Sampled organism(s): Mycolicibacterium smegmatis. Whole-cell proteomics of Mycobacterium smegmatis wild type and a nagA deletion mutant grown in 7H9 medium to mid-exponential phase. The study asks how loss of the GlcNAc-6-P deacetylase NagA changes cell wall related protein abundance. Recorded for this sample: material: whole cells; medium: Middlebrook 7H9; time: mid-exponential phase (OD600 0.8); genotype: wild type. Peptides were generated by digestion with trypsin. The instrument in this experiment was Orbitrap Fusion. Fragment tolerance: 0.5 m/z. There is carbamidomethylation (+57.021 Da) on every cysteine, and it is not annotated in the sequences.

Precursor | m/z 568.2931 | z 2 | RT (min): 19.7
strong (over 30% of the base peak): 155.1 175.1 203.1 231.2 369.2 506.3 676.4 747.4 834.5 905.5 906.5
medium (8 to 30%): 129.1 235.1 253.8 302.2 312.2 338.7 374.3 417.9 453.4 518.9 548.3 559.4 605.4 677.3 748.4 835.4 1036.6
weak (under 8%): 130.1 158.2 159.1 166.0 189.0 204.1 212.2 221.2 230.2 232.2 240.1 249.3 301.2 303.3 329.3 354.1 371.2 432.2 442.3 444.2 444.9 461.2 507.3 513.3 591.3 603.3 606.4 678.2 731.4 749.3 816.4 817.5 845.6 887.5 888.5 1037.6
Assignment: VMASAAVHGHR [0.99]
PTMs: none
Chemical formula: C47H78N18O13S
Monoisotopic mass: 1134.5716 Da
Error: +0.0 ppm
Intensity explained: 78%
Bond coverage: 10 of 10
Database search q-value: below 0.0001
Measured neutral mass: 1134.572 Da
Order not shown by the fragments: none
Annotated peaks: 158.2 -> y1-NH3 | 175.1 -> y1 | 203.1 -> a2 | 231.2 -> b2 | 302.2 -> b3 | 312.2 -> y2 | 338.7 -> y6++ | 369.2 -> y3 | 371.2 -> b4-H2O | 374.3 -> y7++ | 417.9 -> y8++ | 432.2 -> a5 | 442.3 -> b5-H2O | 453.4 -> y9++ | 506.3 -> y4 | 507.3 -> y4 isotope | 513.3 -> b6-H2O | 518.9 -> y10++ | 559.4 -> parent-H2O++ | 605.4 -> y5 | 606.4 -> y5 isotope | 676.4 -> y6 | 677.3 -> y6 isotope | 747.4 -> y7 | 748.4 -> y7 isotope | 816.4 -> y8-H2O | 834.5 -> y8 | 835.4 -> y8 isotope | 887.5 -> y9-H2O | 888.5 -> y9-NH3 | 905.5 -> y9 | 906.5 -> y9 isotope | 1036.6 -> y10 | 1037.6 -> y10 isotope